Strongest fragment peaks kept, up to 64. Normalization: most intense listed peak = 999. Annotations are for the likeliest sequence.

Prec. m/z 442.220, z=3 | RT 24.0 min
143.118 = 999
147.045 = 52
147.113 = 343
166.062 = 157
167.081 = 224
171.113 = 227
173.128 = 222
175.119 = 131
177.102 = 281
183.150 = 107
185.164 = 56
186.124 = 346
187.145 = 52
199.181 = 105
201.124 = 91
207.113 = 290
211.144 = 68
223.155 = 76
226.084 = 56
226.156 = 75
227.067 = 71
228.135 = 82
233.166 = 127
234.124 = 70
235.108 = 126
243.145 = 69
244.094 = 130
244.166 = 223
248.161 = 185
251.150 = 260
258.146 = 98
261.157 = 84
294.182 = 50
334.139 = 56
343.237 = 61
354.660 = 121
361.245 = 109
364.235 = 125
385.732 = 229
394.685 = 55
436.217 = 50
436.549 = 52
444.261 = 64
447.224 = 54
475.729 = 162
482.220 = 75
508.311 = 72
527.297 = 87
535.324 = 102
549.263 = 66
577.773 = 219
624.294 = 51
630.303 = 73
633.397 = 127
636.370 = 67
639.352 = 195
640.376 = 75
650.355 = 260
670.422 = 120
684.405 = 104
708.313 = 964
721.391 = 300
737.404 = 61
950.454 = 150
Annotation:
* 175.119 = y1
* 482.220 = y3
* 708.313 = y5
* 354.660 = y5^2+
* 447.224 = y7^2+
* 950.454 = y8
* 475.729 = y8^2+
* 549.263 = y9^2+
* 577.773 = y10^2+
* 171.113 = b2
* 228.135 = b3
* 143.118 = a2
* 436.217 = p-H2O^3+
* 436.549 = p-NH3^3+
* 243.145 = int. GGK
Matches:
  GLGFGGKPEC(cam)FR (confidence 99%)
Formula: C59H89N17O16S
Monoisotopic mass: 1323.6394 Da
Backbone bonds with an ion: 7 of 11

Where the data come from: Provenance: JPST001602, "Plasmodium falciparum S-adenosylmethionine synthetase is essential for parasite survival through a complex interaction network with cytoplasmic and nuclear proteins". Recorded for this sample: organism: Plasmodium falciparum; strain: NF54; extract: streptavidin pull-down of biotinylated proteins; method: nanoLC-MS/MS Orbitrap Exploris 480 DDA positive mode. Peptides were produced with trypsin as the protease. Fragmentation mode: HCD.